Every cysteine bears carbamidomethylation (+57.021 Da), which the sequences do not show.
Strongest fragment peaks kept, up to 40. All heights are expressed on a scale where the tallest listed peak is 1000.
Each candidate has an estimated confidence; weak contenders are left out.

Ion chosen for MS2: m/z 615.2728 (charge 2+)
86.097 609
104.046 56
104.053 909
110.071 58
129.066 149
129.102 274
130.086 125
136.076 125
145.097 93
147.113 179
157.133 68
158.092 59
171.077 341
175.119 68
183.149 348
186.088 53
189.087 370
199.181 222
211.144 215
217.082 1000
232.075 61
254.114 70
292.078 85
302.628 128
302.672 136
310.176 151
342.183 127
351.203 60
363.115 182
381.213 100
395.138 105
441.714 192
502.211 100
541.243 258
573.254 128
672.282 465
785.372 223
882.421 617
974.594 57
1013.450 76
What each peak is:
y1 147.113
y2 310.176
y3 381.213
y4 541.243
y5 672.282
y6 785.372
y7 882.421
y7^2+ 441.714
b2 217.082
y1-H2O 129.102
y1-NH3 130.086
a2 189.087
PI-CO internal 183.149
PI internal 211.144
CA internal 232.075
MC internal 292.078
MPI internal 342.183
MCA internal 363.115
CAY internal 395.138
PIMC internal 502.211
PIMCA internal 573.254
immonium L/I 86.097
immonium M 104.053
immonium Y 136.076
Rank 1: TDMPIMCAYK, almost certain, 99%
PTMs: only the fixed ones; Elemental formula: C52H84N12O16S3; Precursor mass error: +1.6 ppm; Intensity explained: 80%; Bond coverage: 8 of 9; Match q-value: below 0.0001; Source protein: Expressed protein (EmuJ_000301100, A0A068XXF5); Residues: 181-190; Species: Echinococcus multilocularis; Observed mass: 1228.531 Da; Residues the ladder does not order: T1-D2

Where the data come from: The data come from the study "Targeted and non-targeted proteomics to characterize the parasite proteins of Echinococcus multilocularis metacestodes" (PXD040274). Origin (species): Echinococcus multilocularis. Conditions of this sample: material: metacestode vesicle tissue; method: nanoLC C18, Q Exactive, data-dependent label-free. Proteolysis: trypsin. The fragmentation method was HCD.